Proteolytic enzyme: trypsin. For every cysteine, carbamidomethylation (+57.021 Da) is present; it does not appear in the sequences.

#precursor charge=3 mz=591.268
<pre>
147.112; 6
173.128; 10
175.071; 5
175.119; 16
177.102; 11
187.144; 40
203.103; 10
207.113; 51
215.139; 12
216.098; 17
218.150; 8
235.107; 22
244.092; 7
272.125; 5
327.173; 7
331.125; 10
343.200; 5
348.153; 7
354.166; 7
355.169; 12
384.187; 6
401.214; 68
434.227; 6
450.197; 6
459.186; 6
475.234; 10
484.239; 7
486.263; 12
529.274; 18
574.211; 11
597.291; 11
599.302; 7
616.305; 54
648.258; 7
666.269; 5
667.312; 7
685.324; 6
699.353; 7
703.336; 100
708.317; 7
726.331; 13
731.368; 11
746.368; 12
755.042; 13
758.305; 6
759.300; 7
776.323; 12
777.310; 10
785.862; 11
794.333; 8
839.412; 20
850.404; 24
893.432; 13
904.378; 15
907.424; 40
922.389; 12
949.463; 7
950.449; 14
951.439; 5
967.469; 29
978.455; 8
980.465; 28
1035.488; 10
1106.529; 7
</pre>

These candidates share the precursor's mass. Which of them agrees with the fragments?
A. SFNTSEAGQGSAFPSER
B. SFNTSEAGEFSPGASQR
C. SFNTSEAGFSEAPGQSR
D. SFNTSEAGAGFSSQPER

Answer: D, SFNTSEAGAGFSSQPER.

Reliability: 99%
Fragment annotation: y6 = 703.336, y3 = 401.214, y5 = 616.305, a2 = 207.113, y8 = 907.424, y7 = 850.404, b2 = 235.107, y4 = 529.274, NT internal = 216.098, y1 = 175.119, b10-H2O = 904.378, b10 = 922.389, b8-H2O = 776.323, y10 = 1035.488, b8-NH3 = 777.310, b8 = 794.333, y9 = 978.455, y11 = 1106.529, b6-H2O = 648.258, y6-H2O = 685.324, b4 = 450.197, y3-NH3 = 384.187, b6 = 666.269, SS internal = 175.071